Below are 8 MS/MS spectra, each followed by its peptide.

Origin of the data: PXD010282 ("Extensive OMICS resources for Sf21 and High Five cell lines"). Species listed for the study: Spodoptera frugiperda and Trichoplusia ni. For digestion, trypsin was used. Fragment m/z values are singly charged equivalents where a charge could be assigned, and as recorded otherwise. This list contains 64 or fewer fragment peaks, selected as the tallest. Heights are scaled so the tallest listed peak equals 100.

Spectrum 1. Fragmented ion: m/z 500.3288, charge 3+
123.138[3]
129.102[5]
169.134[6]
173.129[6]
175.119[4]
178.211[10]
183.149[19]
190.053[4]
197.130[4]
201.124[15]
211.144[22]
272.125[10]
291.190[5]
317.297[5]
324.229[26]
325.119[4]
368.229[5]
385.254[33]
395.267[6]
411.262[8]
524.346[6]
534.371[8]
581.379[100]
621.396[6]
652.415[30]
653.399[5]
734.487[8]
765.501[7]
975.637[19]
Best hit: ISPIIPIIAPVPIR
Estimated confidence: 99%
Assignments:
  175.119 y1
  385.254 y3
  581.379 y5
  291.190 y5++
  652.415 y6
  765.501 y7
  975.637 y9
  201.124 b2
  411.262 b4
  524.346 b5
  621.396 b6
  734.487 b7
  368.229 y3-NH3
  173.129 a2
  169.134 int. PV-CO
  183.149 int. PI-CO
  197.130 int. PV
  211.144 int. PI
  324.229 int. PII
  395.267 int. PIIA

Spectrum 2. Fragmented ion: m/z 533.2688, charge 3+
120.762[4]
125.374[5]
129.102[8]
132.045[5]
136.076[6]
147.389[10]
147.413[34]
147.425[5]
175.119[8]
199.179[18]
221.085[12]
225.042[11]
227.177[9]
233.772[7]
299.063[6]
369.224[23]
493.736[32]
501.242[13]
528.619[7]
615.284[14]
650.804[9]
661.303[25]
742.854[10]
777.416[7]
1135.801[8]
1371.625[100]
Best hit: LLAAGADPDRADAEGR
Estimated confidence: 90%
Assignments:
  175.119 y1
  493.736 y9++
  615.284 y12++
  650.804 y13++
  1371.625 y14
  742.854 y15++
  227.177 b2
  199.179 a2

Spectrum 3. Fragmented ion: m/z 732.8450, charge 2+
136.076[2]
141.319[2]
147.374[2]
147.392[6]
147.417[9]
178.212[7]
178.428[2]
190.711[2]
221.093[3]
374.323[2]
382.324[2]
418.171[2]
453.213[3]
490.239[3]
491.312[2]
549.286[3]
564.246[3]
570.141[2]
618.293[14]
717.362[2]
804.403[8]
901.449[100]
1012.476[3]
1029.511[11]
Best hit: YGSQQPSVGAGGSGGR
Estimated confidence: 90%
Assignments:
  490.239 y6
  618.293 y8
  717.362 y9
  804.403 y10
  901.449 y11
  1029.511 y12
  221.093 b2
  564.246 b5
  1012.476 y12-NH3
  418.171 b4-H2O
  136.076 imm Y

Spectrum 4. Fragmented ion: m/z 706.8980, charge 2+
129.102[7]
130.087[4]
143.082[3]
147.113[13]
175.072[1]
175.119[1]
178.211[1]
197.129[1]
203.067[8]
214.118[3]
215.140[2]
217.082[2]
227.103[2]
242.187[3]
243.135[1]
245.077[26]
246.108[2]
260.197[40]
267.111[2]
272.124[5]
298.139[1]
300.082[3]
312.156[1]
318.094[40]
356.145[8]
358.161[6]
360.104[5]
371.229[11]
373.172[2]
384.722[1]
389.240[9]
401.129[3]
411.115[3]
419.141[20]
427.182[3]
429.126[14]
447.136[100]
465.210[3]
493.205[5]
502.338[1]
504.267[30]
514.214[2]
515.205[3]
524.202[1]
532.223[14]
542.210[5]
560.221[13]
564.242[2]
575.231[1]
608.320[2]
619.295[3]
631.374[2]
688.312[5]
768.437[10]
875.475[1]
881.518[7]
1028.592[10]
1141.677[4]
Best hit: AAEIFIHELTLR
Estimated confidence: 90%
Assignments:
  175.119 y1
  502.338 y4
  631.374 y5
  768.437 y6
  384.722 y6++
  881.518 y7
  1028.592 y8
  1141.677 y9
  143.082 b2
  272.124 b3

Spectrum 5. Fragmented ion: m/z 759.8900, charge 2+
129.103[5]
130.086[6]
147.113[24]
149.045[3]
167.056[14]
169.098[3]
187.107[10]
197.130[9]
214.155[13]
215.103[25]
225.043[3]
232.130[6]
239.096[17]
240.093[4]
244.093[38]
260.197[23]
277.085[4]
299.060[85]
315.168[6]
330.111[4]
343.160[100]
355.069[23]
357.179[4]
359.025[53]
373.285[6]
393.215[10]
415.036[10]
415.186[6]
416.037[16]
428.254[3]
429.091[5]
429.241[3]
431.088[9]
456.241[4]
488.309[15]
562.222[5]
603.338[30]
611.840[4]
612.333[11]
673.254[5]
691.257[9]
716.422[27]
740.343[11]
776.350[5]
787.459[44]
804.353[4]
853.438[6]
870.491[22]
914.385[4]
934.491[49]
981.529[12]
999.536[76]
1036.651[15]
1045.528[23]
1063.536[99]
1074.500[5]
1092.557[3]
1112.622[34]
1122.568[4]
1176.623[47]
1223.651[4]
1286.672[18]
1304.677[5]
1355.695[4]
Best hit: VDQIEM(+15.99)ALDDIIK
Estimated confidence: 99%
Assignments:
  147.113 y1
  260.197 y2
  373.285 y3
  488.309 y4
  603.338 y5
  716.422 y6
  787.459 y7
  934.491 y8
  1063.536 y9
  1176.623 y10
  1304.677 y11
  215.103 b2
  343.160 b3
  456.241 b4
  129.103 y1-H2O
  130.086 y1-NH3
  870.491 y8-CH4SO
  999.536 y9-CH4SO
  1045.528 y9-H2O
  1112.622 y10-CH4SO
  1286.672 y11-H2O
  187.107 a2
  315.168 a3
  428.254 a4
  244.093 int. DQ
  277.085 int. EM(+15.99)
  357.179 int. DQI
  415.186 int. ALDD

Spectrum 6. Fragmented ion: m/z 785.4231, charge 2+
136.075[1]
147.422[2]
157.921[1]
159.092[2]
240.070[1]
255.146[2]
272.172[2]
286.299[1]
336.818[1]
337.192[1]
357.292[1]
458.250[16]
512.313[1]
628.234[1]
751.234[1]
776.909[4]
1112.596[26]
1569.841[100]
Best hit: RLLEEALTADWPR
Estimated confidence: 90%
Assignments:
  272.172 y2
  458.250 y3
  512.313 b4
  1112.596 b10
  255.146 y2-NH3
  776.909 prec-NH3++
  1569.841 prec
  159.092 imm W

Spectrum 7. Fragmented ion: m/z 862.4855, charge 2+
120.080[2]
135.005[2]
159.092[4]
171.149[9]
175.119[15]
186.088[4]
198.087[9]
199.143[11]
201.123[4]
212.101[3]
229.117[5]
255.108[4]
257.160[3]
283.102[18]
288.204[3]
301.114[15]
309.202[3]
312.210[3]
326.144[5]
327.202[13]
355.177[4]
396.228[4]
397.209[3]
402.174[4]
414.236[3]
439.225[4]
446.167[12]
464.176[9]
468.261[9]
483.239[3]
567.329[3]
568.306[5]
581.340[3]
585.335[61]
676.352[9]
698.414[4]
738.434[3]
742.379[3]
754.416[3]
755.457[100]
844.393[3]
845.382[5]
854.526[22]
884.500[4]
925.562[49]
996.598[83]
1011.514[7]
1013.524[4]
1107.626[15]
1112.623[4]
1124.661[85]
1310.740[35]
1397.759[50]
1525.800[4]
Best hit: VVQSWQAAVPAWLLR
Estimated confidence: 99%
Assignments:
  175.119 y1
  288.204 y2
  755.457 y6
  854.526 y7
  925.562 y8
  996.598 y9
  1124.661 y10
  1310.740 y11
  1397.759 y12
  199.143 b2
  327.202 b3
  414.236 b4
  738.434 y6-NH3
  1107.626 y10-NH3
  754.416 y13-H2O++
  396.228 b4-H2O
  397.209 b4-NH3
  171.149 a2
  355.177 int. PAW
  468.261 int. PAWL
  159.092 imm W

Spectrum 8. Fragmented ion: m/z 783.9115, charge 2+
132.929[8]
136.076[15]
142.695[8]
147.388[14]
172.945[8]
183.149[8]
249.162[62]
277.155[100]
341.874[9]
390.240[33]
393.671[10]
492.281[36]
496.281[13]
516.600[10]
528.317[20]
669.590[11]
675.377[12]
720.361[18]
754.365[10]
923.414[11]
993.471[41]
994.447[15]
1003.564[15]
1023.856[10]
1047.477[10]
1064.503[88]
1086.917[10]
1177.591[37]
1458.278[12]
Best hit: LYILAGQNDSPTFK
Estimated confidence: 90%
Assignments:
  492.281 y4
  993.471 y9
  1064.503 y10
  1177.591 y11
  277.155 b2
  390.240 b3
  1047.477 y10-NH3
  249.162 a2
  136.076 imm Y